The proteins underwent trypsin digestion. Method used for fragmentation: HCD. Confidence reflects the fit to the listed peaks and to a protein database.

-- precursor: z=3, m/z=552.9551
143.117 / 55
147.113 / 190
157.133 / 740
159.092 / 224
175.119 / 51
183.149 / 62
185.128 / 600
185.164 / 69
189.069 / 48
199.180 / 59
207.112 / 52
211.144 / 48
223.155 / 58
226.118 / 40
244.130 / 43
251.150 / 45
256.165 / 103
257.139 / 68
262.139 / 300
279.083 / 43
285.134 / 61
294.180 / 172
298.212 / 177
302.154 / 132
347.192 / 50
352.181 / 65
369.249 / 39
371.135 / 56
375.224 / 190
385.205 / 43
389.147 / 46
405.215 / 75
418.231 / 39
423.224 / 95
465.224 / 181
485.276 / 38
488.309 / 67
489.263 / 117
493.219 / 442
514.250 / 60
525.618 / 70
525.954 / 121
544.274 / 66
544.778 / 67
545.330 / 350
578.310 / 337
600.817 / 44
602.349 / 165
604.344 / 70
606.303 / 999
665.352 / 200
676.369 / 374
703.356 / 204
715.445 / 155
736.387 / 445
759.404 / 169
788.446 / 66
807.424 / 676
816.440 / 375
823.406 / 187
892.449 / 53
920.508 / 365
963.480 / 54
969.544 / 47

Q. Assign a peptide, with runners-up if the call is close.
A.
  EPFHIPLM(+15.99)MGLLDK | high, 99%

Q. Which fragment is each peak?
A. 147.113 y1+; 244.130 y2-H2O+; 262.139 y2+; 302.154 MGL internal; 352.181 b6-H2O++; 375.224 y3+; 488.309 y4+; 493.219 b4-H2O+; 545.330 y5+; 606.303 b5-H2O+; 676.369 y6+; 703.356 b6-H2O+; 759.404 y7-CH4SO+; 816.440 b7-H2O+; 823.406 y7+; 963.480 b8-H2O+; 969.544 y9-CH4SO+
Likely interfering peptide: ALLAALEEFK (2+, m/z 552.82): 185.128 b2+; 294.180 y2+; 298.212 b3+; 369.249 b4+; 423.224 y3+; 665.352 y5+; 736.387 y6+; 807.424 y7+; 920.508 y8+